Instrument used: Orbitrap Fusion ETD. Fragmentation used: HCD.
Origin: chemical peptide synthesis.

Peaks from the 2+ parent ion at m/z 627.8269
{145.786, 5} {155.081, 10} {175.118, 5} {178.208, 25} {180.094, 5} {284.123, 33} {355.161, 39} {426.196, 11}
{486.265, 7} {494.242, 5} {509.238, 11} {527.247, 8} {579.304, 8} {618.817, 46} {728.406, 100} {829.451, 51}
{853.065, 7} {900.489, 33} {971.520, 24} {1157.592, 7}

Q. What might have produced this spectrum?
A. PGEAATPQAKER - 0.99

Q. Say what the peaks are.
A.
b2	155.08
y1	175.12
b3	284.12
b4	355.16
b5	426.20
y9^2+	486.27
b6-H2O	509.24
b6	527.25
y11^2+	579.30
p-H2O^2+	618.82
y6	728.41
y7	829.45
y8	900.49
y9	971.52
y11	1157.59

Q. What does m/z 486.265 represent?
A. The peak at m/z 486.265 is assigned to y9^2+, which represents the last 9 residues (AATPQAKER), charge 2+.